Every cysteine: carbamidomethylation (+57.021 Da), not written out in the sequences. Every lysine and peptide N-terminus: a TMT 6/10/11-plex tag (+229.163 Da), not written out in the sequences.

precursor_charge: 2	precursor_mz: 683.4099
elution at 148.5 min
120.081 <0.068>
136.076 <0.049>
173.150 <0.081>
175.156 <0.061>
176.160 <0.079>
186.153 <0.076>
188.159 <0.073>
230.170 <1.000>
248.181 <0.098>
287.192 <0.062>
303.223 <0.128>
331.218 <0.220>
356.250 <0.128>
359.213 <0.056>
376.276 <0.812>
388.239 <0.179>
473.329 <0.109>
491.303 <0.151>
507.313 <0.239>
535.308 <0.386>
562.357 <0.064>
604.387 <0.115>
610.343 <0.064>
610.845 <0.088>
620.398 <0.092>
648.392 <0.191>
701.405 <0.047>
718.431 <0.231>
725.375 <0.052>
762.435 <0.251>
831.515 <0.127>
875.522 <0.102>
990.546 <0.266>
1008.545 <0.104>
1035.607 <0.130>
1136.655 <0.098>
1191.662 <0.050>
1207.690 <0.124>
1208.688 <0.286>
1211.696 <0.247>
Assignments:
230.17	tag ion
376.28	y(1)
535.31	b(3)
990.55	b(7)
762.44	b(5)
507.31	a(3)
718.43	y(4)
331.22	b(1)
648.39	b(4)
388.24	b(2)
491.30	y(2)
1035.61	y(7)
303.22	a(1)
831.52	y(5)
604.39	y(3)
875.52	b(6)
620.40	a(4)
120.08	Imm-F
701.41	y(4)-NH3
Leading candidate: TGFINLDK
Conf.: firm, 99%
Calculated monoisotopic mass: 1364.8069 Da
Matched intensity: 70%
Taxon: Homo sapiens
Observed mass: 1364.805 Da
Residues the ladder does not order: none

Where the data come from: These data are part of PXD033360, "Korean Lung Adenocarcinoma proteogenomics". The sample material stems from Homo sapiens. Conditions of this sample: material: lung tissue; clinical group: never-smoker lung adenocarcinoma without EGFR or ALK alteration; extract: tryptic peptides, high-pH reversed-phase fraction, global proteome; fraction: 17. Proteins were subjected to digestion with trypsin. Mass spectrometer: Q Exactive. Fragmentation method: HCD.